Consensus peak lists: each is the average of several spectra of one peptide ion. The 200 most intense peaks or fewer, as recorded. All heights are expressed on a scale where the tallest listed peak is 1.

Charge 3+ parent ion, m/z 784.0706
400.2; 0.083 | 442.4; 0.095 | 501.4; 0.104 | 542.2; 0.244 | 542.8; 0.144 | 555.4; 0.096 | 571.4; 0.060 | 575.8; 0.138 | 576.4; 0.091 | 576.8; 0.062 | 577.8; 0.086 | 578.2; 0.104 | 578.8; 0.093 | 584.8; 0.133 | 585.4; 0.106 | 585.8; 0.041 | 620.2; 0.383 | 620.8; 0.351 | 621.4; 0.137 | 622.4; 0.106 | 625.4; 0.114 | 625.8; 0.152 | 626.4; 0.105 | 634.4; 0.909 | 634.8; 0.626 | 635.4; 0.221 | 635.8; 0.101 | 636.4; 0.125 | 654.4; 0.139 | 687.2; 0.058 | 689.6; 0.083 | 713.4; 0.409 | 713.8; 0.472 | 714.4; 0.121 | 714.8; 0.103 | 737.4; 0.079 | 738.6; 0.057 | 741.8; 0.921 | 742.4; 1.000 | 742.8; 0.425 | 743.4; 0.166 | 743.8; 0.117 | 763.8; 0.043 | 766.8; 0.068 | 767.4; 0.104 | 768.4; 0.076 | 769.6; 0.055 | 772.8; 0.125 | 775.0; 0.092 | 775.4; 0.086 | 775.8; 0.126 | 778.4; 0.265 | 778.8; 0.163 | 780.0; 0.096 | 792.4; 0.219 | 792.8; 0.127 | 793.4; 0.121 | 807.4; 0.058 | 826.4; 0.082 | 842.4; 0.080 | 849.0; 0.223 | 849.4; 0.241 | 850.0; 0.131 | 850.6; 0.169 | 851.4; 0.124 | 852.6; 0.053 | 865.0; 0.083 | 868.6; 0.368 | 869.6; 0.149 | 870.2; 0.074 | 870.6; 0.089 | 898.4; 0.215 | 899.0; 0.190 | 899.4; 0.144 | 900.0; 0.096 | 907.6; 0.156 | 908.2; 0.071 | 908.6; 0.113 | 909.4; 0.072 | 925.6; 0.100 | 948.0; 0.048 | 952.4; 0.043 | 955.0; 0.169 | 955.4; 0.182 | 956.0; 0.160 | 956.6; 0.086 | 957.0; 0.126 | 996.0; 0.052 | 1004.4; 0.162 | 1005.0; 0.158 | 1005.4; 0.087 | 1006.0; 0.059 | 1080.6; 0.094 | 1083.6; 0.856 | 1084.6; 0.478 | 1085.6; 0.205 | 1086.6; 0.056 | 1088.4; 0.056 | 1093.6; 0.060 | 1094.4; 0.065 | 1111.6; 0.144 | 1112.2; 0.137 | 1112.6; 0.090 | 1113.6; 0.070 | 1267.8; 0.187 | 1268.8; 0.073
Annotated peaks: 842.4 (y7), 1083.6 (y10), 620.2 (y11++), 713.8 (y12++), 792.4 (y14++), 849.0 (y15++), 955.4 (y17++), 442.4 (b5), 555.4 (b6), 654.4 (b7), 868.6 (b9), 925.6 (b10), 1267.8 (b12), 634.4 (b12++), 865.0 (b17++), 907.6 (b10-H2O), 1093.6 (b11-H2O), 741.8 (y13++ or y20+++), 767.4 (b8 or y6-H2O), 1111.6 (b11 or y20++), 778.4 (prec-H2O+++), 869.6 (b9 isotope), 1084.6 (y10 isotope), 1268.8 (b12 isotope)
Candidates, best first: {"AGDVVIVLTGWRPGSGYTNTMR": "very high, 99%"}
Modifications: none; Elemental formula: C103H164N30O31S; Matched intensity: 38%; Order not fixed by the main ion series: A1-V5, P13-S15, G16-Y17, T18-R22

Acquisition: Origin (species): Danio rerio. Note that fragmentation was by CID. Fragments were measured at unit resolution, so match them within 0.5 m/z.